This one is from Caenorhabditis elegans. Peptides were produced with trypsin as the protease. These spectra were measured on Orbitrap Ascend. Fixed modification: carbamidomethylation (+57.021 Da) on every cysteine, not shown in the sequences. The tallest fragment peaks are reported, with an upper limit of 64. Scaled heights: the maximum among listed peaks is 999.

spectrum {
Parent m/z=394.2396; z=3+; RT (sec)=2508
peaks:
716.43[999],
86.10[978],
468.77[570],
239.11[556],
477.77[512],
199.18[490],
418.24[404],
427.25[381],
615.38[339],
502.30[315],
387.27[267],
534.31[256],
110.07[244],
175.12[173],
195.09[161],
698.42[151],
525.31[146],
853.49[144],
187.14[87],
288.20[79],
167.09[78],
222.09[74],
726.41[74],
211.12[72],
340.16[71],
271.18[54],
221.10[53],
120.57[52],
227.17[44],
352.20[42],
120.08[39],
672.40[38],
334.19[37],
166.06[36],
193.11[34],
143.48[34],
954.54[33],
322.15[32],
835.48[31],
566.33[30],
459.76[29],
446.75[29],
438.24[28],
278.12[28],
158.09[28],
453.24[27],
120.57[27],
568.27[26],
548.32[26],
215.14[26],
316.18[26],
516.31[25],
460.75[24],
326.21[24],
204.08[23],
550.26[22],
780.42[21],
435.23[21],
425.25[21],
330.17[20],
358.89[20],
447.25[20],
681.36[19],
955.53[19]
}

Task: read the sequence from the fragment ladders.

Precursor m/z 394.2396 at 3+ works out to 1179.697 Da neutral mass.

Starting from water plus a proton (19.018), the y series reads from the C-terminus:
y1 175.12: +156.10 = R
y2 288.20: +113.08 = L/I
y3 387.27: +99.07 = V
y4 502.30: +115.03 = D
y5 615.38: +113.08 = L/I
y6 716.43: +101.05 = T
y7 853.49: +137.06 = H
y8 954.54: +101.05 = T
Gap between the last y ion and the whole peptide (MH+): 226.16 = perhaps L/I + L/I

b series, read from the N-terminus, beginning at a proton (1.007):
b2 227.17: +226.16 = perhaps L/I + L/I
b 566.33: +339.16 = residues not identified by this step

Sequence with mass gaps: [226.16]THTLDVLR. Mass does not tell L from I, so L stands for either.

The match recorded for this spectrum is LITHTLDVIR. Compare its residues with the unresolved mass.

LI accounts for the 226.16 gap (calc. 226.168).
Its calculated mass is 1179.698 Da, and the precursor gives 1179.697.

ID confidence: very high
Marked peaks:
* 86.10 = Imm-L/I
* 110.07 = Imm-H
* 158.09 = y1-NH3
* 175.12 = y1
* 187.14 = int. IT-CO
* 199.18 = a2
* 211.12 = int. TH-CO
* 215.14 = int. IT
* 221.10 = int. TH-H2O
* 227.17 = b2
* 239.11 = int. TH
* 271.18 = y2-NH3
* 288.20 = y2
* 322.15 = int. THT-H2O
* 330.17 = int. TLD
* 334.19 = int. ITH-H2O
* 340.16 = int. THT
* 352.20 = int. ITH
* 387.27 = y3
* 418.24 = y7-H2O(2+)
* 427.25 = y7(2+)
* 453.24 = int. ITHT
* 468.77 = y8-H2O(2+)
* 477.77 = y8(2+)
* 502.30 = y4
* 525.31 = y9-H2O(2+)
* 534.31 = y9(2+)
* 548.32 = b5-H2O
* 566.33 = b5
* 615.38 = y5
* 698.42 = y6-H2O
* 716.43 = y6
* 835.48 = y7-H2O
* 853.49 = y7
* 954.54 = y8